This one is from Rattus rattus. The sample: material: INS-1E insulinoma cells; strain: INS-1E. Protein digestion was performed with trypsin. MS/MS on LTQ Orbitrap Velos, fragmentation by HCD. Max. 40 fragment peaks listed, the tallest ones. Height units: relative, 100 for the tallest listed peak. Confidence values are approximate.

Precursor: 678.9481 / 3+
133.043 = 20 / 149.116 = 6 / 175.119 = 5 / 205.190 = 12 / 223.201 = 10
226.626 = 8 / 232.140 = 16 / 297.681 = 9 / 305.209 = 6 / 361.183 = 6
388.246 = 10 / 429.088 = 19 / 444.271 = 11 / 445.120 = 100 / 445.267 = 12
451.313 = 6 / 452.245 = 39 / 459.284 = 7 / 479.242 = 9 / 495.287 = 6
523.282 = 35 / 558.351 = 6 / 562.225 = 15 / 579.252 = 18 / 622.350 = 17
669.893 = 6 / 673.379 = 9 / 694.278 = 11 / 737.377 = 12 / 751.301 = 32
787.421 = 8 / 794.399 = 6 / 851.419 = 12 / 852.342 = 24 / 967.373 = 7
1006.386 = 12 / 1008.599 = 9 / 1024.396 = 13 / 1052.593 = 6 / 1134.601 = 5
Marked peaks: 133.043: C(cam) immonium | 175.119: y1 | 232.140: y2 | 305.209: intact tag | 361.183: y3 | 452.245: b1 | 459.284: b2-CH4SO | 495.287: a2 | 523.282: b2 | 558.351: b3-CH4SO | 562.225: y4-NH3 | 579.252: y4 | 622.350: b3 | 673.379: b4-CH4SO | 694.278: y5 | 737.377: b4 | 751.301: y6 | 787.421: b6-CH4SO | 794.399: b5 | 851.419: b6 | 852.342: y7 | 967.373: y8 | 1006.386: y9-H2O | 1024.396: y9
Proposed sequence: (itraq8)-M(ox)AVDGGC(cam)GDTGDW(diox)EGR, 90%
Error: -6.7 ppm | Share of listed intensity explained: 59% | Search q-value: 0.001 | Measured neutral mass: 2033.822 Da | Residues the ladder does not order: none